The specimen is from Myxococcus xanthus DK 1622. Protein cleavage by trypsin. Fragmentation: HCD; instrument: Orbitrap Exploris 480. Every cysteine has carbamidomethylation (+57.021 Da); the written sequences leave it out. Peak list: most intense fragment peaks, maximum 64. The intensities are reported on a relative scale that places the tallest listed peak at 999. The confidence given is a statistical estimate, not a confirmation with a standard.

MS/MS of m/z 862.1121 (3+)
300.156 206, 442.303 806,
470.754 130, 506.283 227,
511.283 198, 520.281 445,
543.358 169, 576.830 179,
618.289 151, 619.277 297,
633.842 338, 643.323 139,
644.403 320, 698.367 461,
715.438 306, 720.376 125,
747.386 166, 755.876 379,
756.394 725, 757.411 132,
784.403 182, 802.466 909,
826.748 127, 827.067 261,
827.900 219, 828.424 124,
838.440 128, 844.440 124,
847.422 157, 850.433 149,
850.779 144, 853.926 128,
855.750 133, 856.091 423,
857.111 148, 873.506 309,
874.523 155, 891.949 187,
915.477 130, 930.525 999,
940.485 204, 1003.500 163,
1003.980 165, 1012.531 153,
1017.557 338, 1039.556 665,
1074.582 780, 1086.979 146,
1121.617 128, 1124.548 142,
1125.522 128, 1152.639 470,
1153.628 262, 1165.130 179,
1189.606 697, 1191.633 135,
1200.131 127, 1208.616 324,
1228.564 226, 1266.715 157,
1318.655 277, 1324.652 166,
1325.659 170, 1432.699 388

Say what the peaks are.
300.156: int. TTP
442.303: y4
470.754: b10++
511.283: b11-H2O++
520.281: b11++
543.358: y5
576.830: b12++
633.842: b13++
643.323: b7
644.403: y6
698.367: b14++
715.438: y7
755.876: b15++
756.394: b8
784.403: b16++
802.466: y8
827.900: b17++
838.440: y26+++
847.422: b18-H2O++
873.506: y9
891.949: b19++
930.525: y10
940.485: b10
1017.557: y11
1039.556: b11
1074.582: y12
1152.639: b12
1189.606: y13
1208.616: y25++
1318.655: y14
1432.699: y15

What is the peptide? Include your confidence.
* APSSSGRLPSVLNEDGSGASATTPVVK	confident, 99%